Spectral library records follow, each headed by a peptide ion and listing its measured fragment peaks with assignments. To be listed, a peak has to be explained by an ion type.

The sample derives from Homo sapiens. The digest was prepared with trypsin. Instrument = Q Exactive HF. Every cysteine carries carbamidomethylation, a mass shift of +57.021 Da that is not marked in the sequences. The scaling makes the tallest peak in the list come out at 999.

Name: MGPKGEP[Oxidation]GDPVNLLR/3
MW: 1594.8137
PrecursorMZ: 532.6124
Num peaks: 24
169.134 346 int PV-CO
171.077 30 int P[Oxidation]G
175.119 254 y1
189.069 88 b2
197.129 153 int PV
214.118 39 int VN
226.155 187 int PK
283.176 46 int GPK
286.103 220 int P[Oxidation]GD
288.203 105 y2
311.169 43 int PVN
356.229 237 y6++
401.287 110 y3
443.190 37 b9++
498.303 44 y4-NH3
515.330 999 y4
582.283 28 int PKGEP[Oxidation]G
600.278 322 b6
614.399 364 y5
711.451 887 y6
770.345 92 b8
826.472 25 y7
867.357 88 b9-H2O
885.375 646 b9
Confidence: 85%
Competing matches: M[Oxidation]GPKGEPGDPVNLLR (confidence 10%)

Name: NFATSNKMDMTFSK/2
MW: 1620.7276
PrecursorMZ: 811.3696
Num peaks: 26
120.081 664 imm(F)
129.102 558 y1-H2O
130.086 120 y1-NH3
147.113 428 y1
173.091 100 int AT
216.134 120 y2-H2O
234.123 999 a2
234.146 585 y2
262.118 972 b2
316.126 124 b3-NH3
333.154 615 b3
381.210 139 y3
482.262 262 y4
613.298 281 y5
645.296 84 y11++
671.802 84 y12-H2O++
680.816 119 y12++
728.332 128 y6
754.347 296 y13++
859.373 465 y7
987.457 122 y8
1101.510 246 y9
1188.546 494 y10
1289.582 676 y11
1343.605 108 y12-NH3
1360.624 574 y12
Confidence: 99%

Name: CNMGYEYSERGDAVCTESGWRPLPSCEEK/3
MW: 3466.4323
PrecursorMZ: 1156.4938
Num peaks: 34
258.054 102 b2-NH3
258.144 388 y2-H2O
275.081 887 b2
276.154 429 y2
406.122 341 b3
463.143 112 b4
565.221 76 y4
603.204 71 int PSCEE
723.347 267 y12++
749.313 725 y6
918.408 122 y15++
959.451 357 y8
1003.455 380 y17++
1115.545 115 y9
1150.483 227 precursor-H2O+++
1150.811 898 precursor-NH3+++
1167.535 107 y20++
1223.069 305 y21-H2O++
1255.003 229 b21++
1267.056 82 y22-NH3++
1275.571 103 y22++
1360.075 376 b23++
1421.636 132 y24++
1445.671 130 y12
1462.545 545 b12
1531.655 393 y26++
1588.172 95 y27-H2O++
1596.646 453 b27++
1597.159 999 y27++
1632.651 114 b14
1633.652 136 b14 iso1
1661.172 351 b28++
1835.838 214 y15
2022.765 217 b17
Confidence: 90%